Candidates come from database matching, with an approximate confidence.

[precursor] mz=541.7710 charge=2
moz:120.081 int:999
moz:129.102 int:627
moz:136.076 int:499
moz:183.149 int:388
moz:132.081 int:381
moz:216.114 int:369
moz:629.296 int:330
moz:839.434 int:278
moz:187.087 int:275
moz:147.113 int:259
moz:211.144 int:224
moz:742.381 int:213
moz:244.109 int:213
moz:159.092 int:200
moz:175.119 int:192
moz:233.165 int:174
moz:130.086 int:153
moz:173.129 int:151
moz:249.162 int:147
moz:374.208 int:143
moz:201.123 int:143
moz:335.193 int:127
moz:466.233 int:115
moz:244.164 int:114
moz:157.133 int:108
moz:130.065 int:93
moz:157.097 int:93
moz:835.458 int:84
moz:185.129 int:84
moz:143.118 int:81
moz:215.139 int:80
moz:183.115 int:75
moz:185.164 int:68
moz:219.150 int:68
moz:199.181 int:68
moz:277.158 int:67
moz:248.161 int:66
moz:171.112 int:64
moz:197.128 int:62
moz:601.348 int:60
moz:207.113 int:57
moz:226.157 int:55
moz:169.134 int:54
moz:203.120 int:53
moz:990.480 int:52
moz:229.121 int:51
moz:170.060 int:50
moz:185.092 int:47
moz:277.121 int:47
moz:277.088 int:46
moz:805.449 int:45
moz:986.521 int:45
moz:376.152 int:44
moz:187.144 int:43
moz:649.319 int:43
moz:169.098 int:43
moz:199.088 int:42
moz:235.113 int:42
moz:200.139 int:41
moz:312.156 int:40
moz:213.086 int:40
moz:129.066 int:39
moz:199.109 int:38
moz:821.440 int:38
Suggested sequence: GWPLYMSTK (prob. 0.99)
Formula: C51H75N11O13S | Theoretical neutral mass: 1081.5267 Da | Error: +0.7 ppm | Share of listed intensity explained: 40% | Cleavages seen: 7 of 8 | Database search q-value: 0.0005 | Protein match: Isocitrate dehydrogenase [NADP] (IDH1, A0A8V0ZPK4) | Location: 233-241 | Measured neutral mass: 1081.527 Da
Peak identities: 129.102 y1-H2O; 130.086 y1-NH3; 136.076 Imm-Y; 147.113 y1; 159.092 Imm-W; 216.114 a2; 244.109 b2; 248.161 y2; 335.193 y3; 374.208 int. PLY; 466.233 y4; 629.296 y5; 742.381 y6; 839.434 y7

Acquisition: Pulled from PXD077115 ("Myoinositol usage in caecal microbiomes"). The sample derives from Gallus gallus. Culture cell pellets washed in PBS, lysed in SDS buffer, SDS-PAGE with in-gel trypsin digestion, C18 stage-tip cleanup; label-free LC-MS/MS on Orbitrap; protein-SIP analysis with Sipros4. Sample details: material: enrichment culture cell pellet from caecal digesta; treatment: 13C-labelled myo-inositol, 1 mM; dose: 1 mM; time: 8 hour incubation; medium: anaerobic minimal medium, 39 °C. The protein sample was treated with trypsin for digestion. Setup: Q Exactive HF, HCD.